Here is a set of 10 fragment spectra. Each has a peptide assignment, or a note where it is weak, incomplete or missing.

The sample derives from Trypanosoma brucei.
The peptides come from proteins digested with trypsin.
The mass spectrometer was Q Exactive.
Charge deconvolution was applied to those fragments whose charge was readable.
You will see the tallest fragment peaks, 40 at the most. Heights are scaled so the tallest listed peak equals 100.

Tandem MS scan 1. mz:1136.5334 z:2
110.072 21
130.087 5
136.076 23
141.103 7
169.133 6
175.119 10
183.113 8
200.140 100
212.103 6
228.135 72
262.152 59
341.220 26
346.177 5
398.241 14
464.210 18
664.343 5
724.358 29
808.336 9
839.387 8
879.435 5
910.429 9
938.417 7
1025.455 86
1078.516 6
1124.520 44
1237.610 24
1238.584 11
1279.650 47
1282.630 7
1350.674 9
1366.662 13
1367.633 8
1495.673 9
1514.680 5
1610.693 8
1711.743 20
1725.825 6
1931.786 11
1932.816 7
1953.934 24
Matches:
- NILGYTDEELVS(fo)ADFISDSR (high, 90%)
Molecular formula: C98H150N24O38
Cleavages seen: 15 of 19
Protein match: Glyceraldehyde-3-phosphate dehydrogenase, glycosomal (P22512)
Organism: Trypanosoma brucei
Precursor neutral mass: 2271.052 Da
Peaks accounted for:
136.08  Imm-Y
175.12  y1
200.14  a2
228.14  b2
262.15  y2
341.22  b3
398.24  b4
464.21  y4
724.36  y6
839.39  y7
910.43  y8
1025.46  y9
1124.52  y10
1237.61  y11
1366.66  y12
1495.67  y13
1711.74  y15

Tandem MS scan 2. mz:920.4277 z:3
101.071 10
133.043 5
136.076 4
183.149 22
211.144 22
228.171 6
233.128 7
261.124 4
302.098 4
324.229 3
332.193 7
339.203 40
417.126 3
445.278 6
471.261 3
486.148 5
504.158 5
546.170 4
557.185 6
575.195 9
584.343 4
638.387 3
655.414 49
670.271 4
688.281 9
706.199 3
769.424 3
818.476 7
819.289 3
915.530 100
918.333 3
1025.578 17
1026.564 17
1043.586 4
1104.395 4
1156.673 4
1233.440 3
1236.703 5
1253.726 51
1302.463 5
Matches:
- GDESDAIDDGEEC(cam)IPLQPYPLLNAK (moderate, 75%)
- none of these (very low, 25%)
Precursor neutral mass: 2758.261 Da
Peaks accounted for:
101.07  Imm-Q
133.04  Imm-C(cam)
136.08  Imm-Y
183.15  internal-IP-CO
211.14  internal-IP
233.13  internal-PY-CO
261.12  internal-PY
302.10  b3
324.23  internal-IPL
332.19  y3
339.20  internal-PLQ
417.13  internal-DDGE
445.28  y4
471.26  internal-PYPL
486.15  b5-H2O
504.16  b5
557.19  b6-H2O
575.20  b6
584.34  internal-PYPLL
638.39  y6-NH3
655.41  y6
670.27  b7-H2O
688.28  b7
818.48  y7
915.53  y8
918.33  b9
1026.56  y9-NH3
1043.59  y9
1104.40  b11
1156.67  y10
1233.44  b12
1236.70  y11-NH3
1253.73  y11

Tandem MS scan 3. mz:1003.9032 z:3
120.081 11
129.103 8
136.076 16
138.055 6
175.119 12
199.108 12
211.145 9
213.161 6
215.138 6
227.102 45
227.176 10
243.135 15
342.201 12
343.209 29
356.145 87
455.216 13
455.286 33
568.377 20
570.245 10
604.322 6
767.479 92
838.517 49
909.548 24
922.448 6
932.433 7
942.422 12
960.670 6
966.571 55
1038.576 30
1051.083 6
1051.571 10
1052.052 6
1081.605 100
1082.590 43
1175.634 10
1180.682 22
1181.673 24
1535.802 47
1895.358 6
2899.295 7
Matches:
- LEVLLLENNPLLLPEEVN(deam)GAAPITIAPR (very high, 99%)
Molecular formula: C137H229N33O42
Cleavages seen: 14 of 27
Protein match: Leucine-rich repeat protein (Tb08.10J17.530, Q580Z9)
Organism: Trypanosoma brucei
Precursor neutral mass: 3008.688 Da
Peaks accounted for:
175.12  y1
199.11  internal-PE-CO
211.15  internal-PL
213.16  internal-VL
215.14  a2
227.10  internal-PE
227.18  internal-LL
243.14  b2
342.20  b3
343.21  y3
356.15  internal-PEE
455.22  internal-PEEV
455.29  b4
568.38  b5
570.25  internal-PEEVN(deam)
767.48  y7
838.52  y8
909.55  y9
966.57  y10
1038.58  b9
1081.61  y11
1180.68  y12
1535.80  y15

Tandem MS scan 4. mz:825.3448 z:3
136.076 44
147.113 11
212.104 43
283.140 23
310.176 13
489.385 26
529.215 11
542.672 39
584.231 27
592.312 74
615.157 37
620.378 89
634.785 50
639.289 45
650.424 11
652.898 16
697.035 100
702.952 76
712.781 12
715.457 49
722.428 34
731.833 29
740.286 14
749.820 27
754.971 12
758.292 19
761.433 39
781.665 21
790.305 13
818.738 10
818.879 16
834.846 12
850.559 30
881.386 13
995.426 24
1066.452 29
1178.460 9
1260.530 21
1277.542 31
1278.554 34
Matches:
- TESHESSYSSTPNANC(cam)EPNAYK via the M+1 peak (high, 90%)
Molecular formula: C101H149N29O42S
Cleavages seen: 9 of 21
Precursor neutral mass: 2473.013 Da (M+1 peak)
Peaks accounted for:
136.08  Imm-Y
147.11  y1
283.14  internal-PNA
310.18  y2
584.23  b5
592.31  y5
639.29  y11^2
740.29  b7-H2O
758.29  b7
881.39  y7
995.43  y8
1066.45  y9
1178.46  b11-H2O
1260.53  y11-NH3
1277.54  y11
1278.55  y11 M+1

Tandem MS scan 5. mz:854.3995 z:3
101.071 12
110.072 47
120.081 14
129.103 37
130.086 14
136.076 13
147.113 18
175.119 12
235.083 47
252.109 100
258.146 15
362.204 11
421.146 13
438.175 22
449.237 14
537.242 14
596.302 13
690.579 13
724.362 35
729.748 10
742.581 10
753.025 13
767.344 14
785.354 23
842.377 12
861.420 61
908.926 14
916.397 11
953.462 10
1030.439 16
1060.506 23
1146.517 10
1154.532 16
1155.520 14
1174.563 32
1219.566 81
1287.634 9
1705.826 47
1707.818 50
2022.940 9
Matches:
- NHGEVTFMNNQLNAQHGAFSSQK via the M+2 peak (very high, 99%)
Molecular formula: C108H163N35O36S
Cleavages seen: 15 of 22
Protein match: Palmitoyltransferase (Tb11.02.4090, Q385E7)
Organism: Trypanosoma brucei
Precursor neutral mass: 2560.177 Da (M+2 peak)
Peaks accounted for:
101.07  Imm-Q
110.07  Imm-H
120.08  Imm-F
129.10  y1-H2O
130.09  y1-NH3
147.11  y1
235.08  b2-NH3
252.11  b2
258.15  y2-NH3
362.20  y3
421.15  b4-NH3
438.18  b4
449.24  y4
537.24  b5
596.30  y5
724.36  y7
767.34  b7-H2O
785.35  b7
861.42  y8
916.40  b8
1030.44  b9
1060.51  y10
1154.53  y21^2
1174.56  y11
1287.63  y12
2022.94  y18

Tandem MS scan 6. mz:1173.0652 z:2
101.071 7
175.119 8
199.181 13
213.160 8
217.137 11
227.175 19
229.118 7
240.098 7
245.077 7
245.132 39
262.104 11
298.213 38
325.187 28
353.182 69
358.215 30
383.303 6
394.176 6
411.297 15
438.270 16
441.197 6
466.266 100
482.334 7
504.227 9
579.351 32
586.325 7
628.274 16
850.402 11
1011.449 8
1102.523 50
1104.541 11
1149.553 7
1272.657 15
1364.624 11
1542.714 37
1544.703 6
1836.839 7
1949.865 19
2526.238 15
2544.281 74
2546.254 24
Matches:
- LMLVESQPDEVPYTLSFSC(cam)K via the M+2 peak (high, 85%)
- none of these (very low, 15%)
Molecular formula: C104H163N23O34S2
Cleavages seen: 7 of 19
Protein match: Calpain-like cysteine peptidase, putative cysteine peptidase, Clan CA, family C2, putative (TB927.1.2100, Q4GZ11)
Organism: Trypanosoma brucei
Precursor neutral mass: 2344.116 Da (M+2 peak)
Peaks accounted for:
101.07  Imm-Q
217.14  a2
245.13  b2
358.22  b3
394.18  y3
441.20  internal-PDEV
586.33  b5
628.27  y5
1102.52  y9
1542.71  y13

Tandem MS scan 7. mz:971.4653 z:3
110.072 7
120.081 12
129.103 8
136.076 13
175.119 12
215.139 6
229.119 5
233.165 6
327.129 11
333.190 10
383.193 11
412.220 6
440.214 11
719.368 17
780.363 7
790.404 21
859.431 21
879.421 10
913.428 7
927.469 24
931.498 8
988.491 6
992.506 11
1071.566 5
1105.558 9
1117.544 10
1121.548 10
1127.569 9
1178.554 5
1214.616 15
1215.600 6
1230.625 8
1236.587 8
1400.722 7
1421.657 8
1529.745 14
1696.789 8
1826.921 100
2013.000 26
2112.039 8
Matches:
- DGPGLDDEVADPSLSEVSSLHAGLTDSAR via the M+2 peak (very high, 99%)
Molecular formula: C120H192N34O50
Cleavages seen: 14 of 28
Protein match: adenylate cyclase (Tb07.2F2.250, Q57VK7)
Organism: Trypanosoma brucei
Precursor neutral mass: 2911.374 Da (M+2 peak)
Peaks accounted for:
110.07  Imm-H
175.12  y1
215.14  internal-LT
229.12  internal-LD
327.13  b4
333.19  y3
383.19  internal-PGLD
412.22  a5
440.21  b5
719.37  y7
790.40  y8
927.47  y9
1127.57  y11
1178.55  y23^2
1214.62  y12
1529.75  y15
1826.92  y18
2013.00  y20
2112.04  y21

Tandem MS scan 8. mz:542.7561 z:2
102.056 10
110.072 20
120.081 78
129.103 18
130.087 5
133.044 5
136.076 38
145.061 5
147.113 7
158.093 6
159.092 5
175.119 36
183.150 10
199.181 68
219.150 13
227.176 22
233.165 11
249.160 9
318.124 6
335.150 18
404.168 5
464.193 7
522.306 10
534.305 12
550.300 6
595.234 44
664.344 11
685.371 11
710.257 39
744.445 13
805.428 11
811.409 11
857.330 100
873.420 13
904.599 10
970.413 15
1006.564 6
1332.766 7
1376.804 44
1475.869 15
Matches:
- LLFDMEC(cam)R via the M+1 peak (high, 90%)
Molecular formula: C46H74N12O14S2
Cleavages seen: 7 of 7
Protein match: ATP-dependent DEAD/H RNA helicase, putative (Tb03.48O8.220, Q582X2)
Organism: Trypanosoma brucei
Precursor neutral mass: 1083.498 Da (M+1 peak)
Peaks accounted for:
102.06  Imm-E
120.08  Imm-F
133.04  Imm-C(cam)
158.09  y1-NH3
175.12  y1
199.18  a2
227.18  b2
318.12  y2-NH3
335.15  y2
464.19  y3
595.23  y4
710.26  y5
857.33  y6
970.41  y7

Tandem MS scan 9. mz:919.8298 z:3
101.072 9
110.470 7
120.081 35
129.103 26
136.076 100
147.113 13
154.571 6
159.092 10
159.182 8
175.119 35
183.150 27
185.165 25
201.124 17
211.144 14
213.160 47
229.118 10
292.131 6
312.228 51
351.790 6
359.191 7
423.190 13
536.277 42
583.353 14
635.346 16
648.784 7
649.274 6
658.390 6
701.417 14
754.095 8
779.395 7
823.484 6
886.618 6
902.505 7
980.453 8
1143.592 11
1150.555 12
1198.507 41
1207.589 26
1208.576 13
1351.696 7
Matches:
- VIVVGGGLAGLSAAIEAAGC(cam)GAQVVLM(ox)EK via the M+1 peak (high, 90%)
Molecular formula: C119H206N32O38S2
Cleavages seen: 8 of 28
Precursor neutral mass: 2756.468 Da (M+1 peak)
Peaks accounted for:
101.07  Imm-Q
129.10  y1-H2O
147.11  y1
185.17  a2
213.16  b2
312.23  b3
359.19  y6-NH3^2
423.19  y3
536.28  y4
635.35  y5
1150.56  y10
1207.59  y11

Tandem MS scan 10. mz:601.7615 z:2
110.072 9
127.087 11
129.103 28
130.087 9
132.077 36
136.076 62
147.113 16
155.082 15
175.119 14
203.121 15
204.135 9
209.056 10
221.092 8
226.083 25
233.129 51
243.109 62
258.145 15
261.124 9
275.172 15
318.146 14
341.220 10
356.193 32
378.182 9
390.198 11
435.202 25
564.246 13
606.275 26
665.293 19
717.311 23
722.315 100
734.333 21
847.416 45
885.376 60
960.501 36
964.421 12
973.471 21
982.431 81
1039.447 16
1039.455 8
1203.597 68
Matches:
- YGPYGTEGC(pam)GK (moderate, 70%)
- none of these (very low, 30%)
Precursor neutral mass: 1201.508 Da
Peaks accounted for:
127.09  internal-GP-CO
129.10  y1-H2O
130.09  y1-NH3
136.08  Imm-Y
147.11  y1
155.08  internal-GP
204.14  y2
221.09  b2
233.13  internal-PY-CO
261.12  internal-PY
318.15  b3
378.18  y3
435.20  y4
564.25  y5
665.29  y6
722.32  y7
885.38  y8
964.42  y9-H2O
982.43  y9
1039.46  y10